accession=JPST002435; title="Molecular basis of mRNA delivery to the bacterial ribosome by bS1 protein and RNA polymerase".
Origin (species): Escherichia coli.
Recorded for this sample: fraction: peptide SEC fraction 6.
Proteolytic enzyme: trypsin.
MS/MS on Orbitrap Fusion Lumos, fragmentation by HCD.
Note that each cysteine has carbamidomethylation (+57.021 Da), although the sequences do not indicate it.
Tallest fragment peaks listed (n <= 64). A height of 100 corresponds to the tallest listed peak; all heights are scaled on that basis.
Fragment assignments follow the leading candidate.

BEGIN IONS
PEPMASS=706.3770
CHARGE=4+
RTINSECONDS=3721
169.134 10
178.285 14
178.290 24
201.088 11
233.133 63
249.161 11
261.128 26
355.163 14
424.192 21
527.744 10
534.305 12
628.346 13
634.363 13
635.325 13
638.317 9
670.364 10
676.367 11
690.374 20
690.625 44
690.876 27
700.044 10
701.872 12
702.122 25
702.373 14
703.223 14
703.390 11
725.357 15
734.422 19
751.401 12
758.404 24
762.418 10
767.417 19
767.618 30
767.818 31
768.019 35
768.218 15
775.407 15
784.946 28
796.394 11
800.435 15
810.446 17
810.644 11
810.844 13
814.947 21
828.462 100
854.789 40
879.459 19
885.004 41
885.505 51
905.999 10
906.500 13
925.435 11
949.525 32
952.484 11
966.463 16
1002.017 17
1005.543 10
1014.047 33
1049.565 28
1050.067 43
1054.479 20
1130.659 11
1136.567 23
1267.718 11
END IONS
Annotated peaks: 201.088 -> internal AE; 233.133 -> a2; 261.128 -> b2; 424.192 -> b3; 634.363 -> y11++; 676.367 -> y18+++; 690.374 -> precursor-CH4SO++++; 690.625 -> precursor-CH4SO++++ M+1; 690.876 -> precursor-CH4SO++++ M+2; 700.044 -> y19+++; 701.872 -> precursor-H2O++++; 702.122 -> precursor-NH3++++; 702.373 -> precursor-NH3++++ M+1; 725.357 -> b6; 734.422 -> y13++; 762.418 -> y6; 784.946 -> y14++; 796.394 -> b7; 800.435 -> y22+++; 828.462 -> y15++; 854.789 -> y23+++; 885.004 -> y16++; 885.505 -> y16++ M+1; 925.435 -> b8; 949.525 -> y17++; 1014.047 -> y18++; 1049.565 -> y19++; 1050.067 -> y19++ M+1; 1054.479 -> b9; 1130.659 -> y10; 1267.718 -> y11
Candidate peptides:
- M[Oxidation]IYSTLAEELSTTVHALALHTYTIK | 0.99
Calculated mass: 2821.4572 Da; Precursor error: +7.7 ppm; Backbone bonds with an ion: 12 of 24; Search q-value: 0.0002; Protein: DNA-binding transcriptional regulator BolA (bolA, P0ABE2); Protein positions: 59-83; Measured neutral mass: 2821.479 Da